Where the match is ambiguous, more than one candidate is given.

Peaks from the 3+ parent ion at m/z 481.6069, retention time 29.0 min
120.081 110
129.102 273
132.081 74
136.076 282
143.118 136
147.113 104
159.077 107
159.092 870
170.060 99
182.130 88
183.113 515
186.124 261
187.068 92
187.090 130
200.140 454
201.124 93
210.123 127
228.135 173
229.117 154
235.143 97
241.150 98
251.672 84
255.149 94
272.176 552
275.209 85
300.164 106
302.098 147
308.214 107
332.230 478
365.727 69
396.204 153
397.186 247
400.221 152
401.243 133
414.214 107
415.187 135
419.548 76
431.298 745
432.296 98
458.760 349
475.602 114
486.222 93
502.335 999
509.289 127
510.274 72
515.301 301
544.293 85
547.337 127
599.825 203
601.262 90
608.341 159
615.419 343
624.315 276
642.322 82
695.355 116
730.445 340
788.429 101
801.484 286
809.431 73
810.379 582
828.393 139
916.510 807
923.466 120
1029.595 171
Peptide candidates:
1. QVWIDADLAVGKK: very strong
Modified residues: none
Mass error: +4.1 ppm
Cleavages seen: 11 of 12
Protein: Inosine/uridine-preferring nucleoside hydrolase (Celly_1373, F0RHT6)
Position in protein: 56-68
Observed mass: 1441.799 Da
Identified fragments: 129.102 -> y1-H2O, 147.113 -> y1, 159.092 -> imm. W, 186.124 -> GK internal, 200.140 -> a2, 201.124 -> ID-CO internal, 210.123 -> b2-H2O, 228.135 -> b2, 229.117 -> ID internal, 251.672 -> y5(2+), 275.209 -> y2, 302.098 -> DAD internal, 308.214 -> y6(2+), 332.230 -> y3, 365.727 -> y7(2+), 396.204 -> b3-H2O, 397.186 -> b3-NH3, 401.243 -> y8(2+), 414.214 -> b3, 431.298 -> y4, 458.760 -> y9(2+), 475.602 -> precursor-H2O(3+), 502.335 -> y5, 509.289 -> b4-H2O, 510.274 -> b4-NH3, 515.301 -> y10(2+), 599.825 -> y11-NH3(2+), 608.341 -> y11(2+), 615.419 -> y6, 624.315 -> b5-H2O, 642.322 -> b5, 695.355 -> b6-H2O, 730.445 -> y7, 801.484 -> y8, 810.379 -> b7-H2O, 828.393 -> b7, 916.510 -> y9, 923.466 -> b8-H2O, 1029.595 -> y10

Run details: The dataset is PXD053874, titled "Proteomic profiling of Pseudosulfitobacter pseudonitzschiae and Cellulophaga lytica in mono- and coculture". The study covers Cellulophaga lytica and Pseudosulfitobacter pseudonitzschiae. Sample details: material: cells from agar colonies; medium: RMAR agar (1.2% agar). The digest was prepared with trypsin. Which instrument and fragmentation? Orbitrap Exploris 480 and HCD.